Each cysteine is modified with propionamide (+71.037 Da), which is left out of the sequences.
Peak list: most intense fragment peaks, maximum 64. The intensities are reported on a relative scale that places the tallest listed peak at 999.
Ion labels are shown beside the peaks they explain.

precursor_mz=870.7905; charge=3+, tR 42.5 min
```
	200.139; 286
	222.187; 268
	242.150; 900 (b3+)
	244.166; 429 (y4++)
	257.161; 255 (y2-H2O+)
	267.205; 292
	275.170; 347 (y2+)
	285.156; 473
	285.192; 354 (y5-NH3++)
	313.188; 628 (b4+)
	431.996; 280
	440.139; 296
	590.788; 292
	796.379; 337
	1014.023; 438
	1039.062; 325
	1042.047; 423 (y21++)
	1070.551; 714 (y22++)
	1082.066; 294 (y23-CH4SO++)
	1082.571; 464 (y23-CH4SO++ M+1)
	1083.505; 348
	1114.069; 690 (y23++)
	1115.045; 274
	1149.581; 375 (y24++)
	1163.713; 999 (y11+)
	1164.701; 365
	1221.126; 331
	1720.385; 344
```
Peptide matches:
1) AVAAASGGAGDAM[Oxidation]ESGKPGPVQVVLVQK	very likely
Calculated monoisotopic mass: 2609.3483 Da; Share of listed intensity explained: 58%; Bond coverage: 8 of 27; From protein: ATL3 protein (ATL3, A5PJD6); Position in protein: 7-34; Neutral mass: 2609.350 Da; Order not fixed by the main ion series: A1-A3, G8-K17, P18-V24, L25-V26, Q27-K28

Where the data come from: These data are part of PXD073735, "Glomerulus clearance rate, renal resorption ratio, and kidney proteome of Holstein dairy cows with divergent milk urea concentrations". The analysed material came from Bos taurus. Sample details: strain: German Holstein; material: kidney cortex and medulla; medium: total mixed ration, 15% crude protein. Digestion protease: trypsin. Spectra were acquired on Q Exactive HF.